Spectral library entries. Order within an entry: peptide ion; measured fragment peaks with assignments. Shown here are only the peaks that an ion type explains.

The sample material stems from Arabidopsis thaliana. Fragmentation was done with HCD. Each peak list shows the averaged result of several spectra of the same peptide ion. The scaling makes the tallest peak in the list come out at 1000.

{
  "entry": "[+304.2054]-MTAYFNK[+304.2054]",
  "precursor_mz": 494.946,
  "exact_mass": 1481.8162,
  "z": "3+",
  "peaks": [[136.075, 1000, "imm. Y"], [305.207, 113, "cleaved tag"], [436.243, 169, "b1"], [451.311, 316, "y1"], [519.286, 167, "b2-18"], [537.292, 157, "b2"], [565.355, 85, "y2"], [580.330, 79, "a3"], [590.325, 98, "b3-18"], [608.333, 171, "b3"]]
}
Chance of being right: 0.99

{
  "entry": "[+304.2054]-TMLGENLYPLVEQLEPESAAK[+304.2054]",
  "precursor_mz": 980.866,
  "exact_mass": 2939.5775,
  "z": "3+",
  "peaks": [[136.076, 379, "imm. Y"], [183.149, 375, "PL-28 internal"], [211.144, 393, "PL internal"], [451.316, 310, "y1"], [522.351, 197, "y2"], [537.296, 189, "b2"], [650.382, 292, "b3"], [680.418, 186, "y4"], [707.392, 173, "b4"], [836.447, 395, "b5"], [906.520, 302, "y6"], [950.487, 1000, "b6"], [1035.577, 182, "y7"], [1063.578, 592, "b7"], [1226.642, 276, "b8"]]
}
Chance of being right: 0.99

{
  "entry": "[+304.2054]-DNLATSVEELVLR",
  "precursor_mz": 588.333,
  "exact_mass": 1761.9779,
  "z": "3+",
  "peaks": [[158.096, 204, "y1-17"], [175.119, 383, "y1"], [271.174, 235, "y2-17"], [420.232, 390, "b1"], [534.277, 1000, "b2"], [629.395, 206, "y5"], [647.365, 460, "b3"], [758.446, 318, "y6"]]
}
Chance of being right: 0.99

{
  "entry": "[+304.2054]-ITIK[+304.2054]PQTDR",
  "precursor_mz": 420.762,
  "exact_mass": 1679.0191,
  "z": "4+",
  "peaks": [[175.118, 998, "y1"], [305.208, 341, "cleaved tag"], [418.291, 976, "b1"], [501.328, 544, "b2-18"], [519.248, 329, "y4"], [519.342, 193, "b2"], [616.303, 1000, "y5"]]
}
Chance of being right: 0.99